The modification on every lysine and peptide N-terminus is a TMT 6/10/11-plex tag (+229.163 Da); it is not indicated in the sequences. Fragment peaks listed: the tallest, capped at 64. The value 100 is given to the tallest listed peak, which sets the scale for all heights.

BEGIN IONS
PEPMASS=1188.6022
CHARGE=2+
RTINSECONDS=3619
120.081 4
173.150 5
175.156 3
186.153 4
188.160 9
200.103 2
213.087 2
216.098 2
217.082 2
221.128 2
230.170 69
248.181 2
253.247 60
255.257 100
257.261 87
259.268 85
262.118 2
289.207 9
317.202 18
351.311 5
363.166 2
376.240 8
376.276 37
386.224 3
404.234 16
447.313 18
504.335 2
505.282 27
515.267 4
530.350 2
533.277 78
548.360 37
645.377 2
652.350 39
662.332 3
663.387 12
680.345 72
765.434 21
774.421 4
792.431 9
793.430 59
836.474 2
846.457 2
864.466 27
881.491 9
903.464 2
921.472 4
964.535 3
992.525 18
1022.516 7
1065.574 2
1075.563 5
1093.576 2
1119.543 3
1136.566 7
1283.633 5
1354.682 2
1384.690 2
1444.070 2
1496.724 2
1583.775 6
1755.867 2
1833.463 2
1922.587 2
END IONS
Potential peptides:
  SSEFLAQTFNTEEDTAK	0.99
Modifications: only the fixed ones
Chemical formula: C98[13C]8H164N22[15N]2O37
Calculated monoisotopic mass: 2375.1898 Da
Error: +0.0 ppm
Bonds covered: 16 of 16
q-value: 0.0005
Observed mass: 2375.190 Da
Termini: one end was not made by the enzyme
What each peak is: immonium F (120.081) | internal AQ (200.103) | internal NT (216.098) | internal SE (217.082) | cleaved tag (230.170) | internal FN (262.118) | a1 (289.207) | b1 (317.202) | internal TFN (363.166) | a2 (376.240) | y1 (376.276) | b2-H2O (386.224) | b2 (404.234) | y2 (447.313) | a3 (505.282) | b3-H2O (515.267) | y3-H2O (530.350) | b3 (533.277) | y3 (548.360) | y4-H2O (645.377) | a4 (652.350) | b4-H2O (662.332) | y4 (663.387) | b4 (680.345) | a5 (765.434) | y5-H2O (774.421) | y5 (792.431) | b5 (793.430) | a6 (836.474) | b6-H2O (846.457) | b6 (864.466) | y6-H2O (903.464) | y6 (921.472) | a7 (964.535) | b7 (992.525) | y7 (1022.516) | a8 (1065.574) | b8-H2O (1075.563) | b8 (1093.576) | y8-NH3 (1119.543) | y8 (1136.566) | y9 (1283.633) | b10 (1354.682) | y10 (1384.690) | y12 (1583.775)

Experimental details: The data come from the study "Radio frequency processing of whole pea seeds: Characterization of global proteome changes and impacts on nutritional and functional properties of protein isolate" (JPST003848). Origin (species): Lathyrus oleraceus subsp. oleraceus. Digested with trypsin. Spectra from Q Exactive.